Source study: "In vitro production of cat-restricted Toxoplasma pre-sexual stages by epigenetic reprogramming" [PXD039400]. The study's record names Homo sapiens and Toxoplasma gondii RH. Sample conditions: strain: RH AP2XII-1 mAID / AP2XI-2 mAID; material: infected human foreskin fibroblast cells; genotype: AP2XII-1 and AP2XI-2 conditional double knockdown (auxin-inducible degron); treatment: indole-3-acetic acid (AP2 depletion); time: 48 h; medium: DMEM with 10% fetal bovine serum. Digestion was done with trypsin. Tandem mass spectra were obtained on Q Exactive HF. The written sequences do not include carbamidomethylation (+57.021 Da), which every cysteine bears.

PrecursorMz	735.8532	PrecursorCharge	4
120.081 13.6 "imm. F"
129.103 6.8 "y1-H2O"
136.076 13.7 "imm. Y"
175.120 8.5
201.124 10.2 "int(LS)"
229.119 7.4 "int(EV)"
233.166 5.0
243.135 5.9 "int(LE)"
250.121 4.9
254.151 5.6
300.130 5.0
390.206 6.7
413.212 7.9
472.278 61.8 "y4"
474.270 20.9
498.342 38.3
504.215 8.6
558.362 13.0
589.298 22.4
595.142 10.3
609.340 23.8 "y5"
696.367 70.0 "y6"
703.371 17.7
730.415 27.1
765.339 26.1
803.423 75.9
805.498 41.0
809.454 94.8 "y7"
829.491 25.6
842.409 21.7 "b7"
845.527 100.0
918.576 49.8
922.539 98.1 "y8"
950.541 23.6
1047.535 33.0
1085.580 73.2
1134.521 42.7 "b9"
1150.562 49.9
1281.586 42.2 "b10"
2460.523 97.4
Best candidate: TM(ox)ETLHLEYFEEAMNYLLSHPEVK
ID confidence: fairly confident
Chemical formula: C132H198N30O42S2
Theoretical neutral mass: 2939.3721 Da
Error: +3.9 ppm
Explained intensity: 39%
Bonds covered: 8 of 23
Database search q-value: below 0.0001
Protein match: Acyl-coenzyme A thioesterase 2, mitochondrial (ACOT2, P49753)
Location: 261-284
Organism: Homo sapiens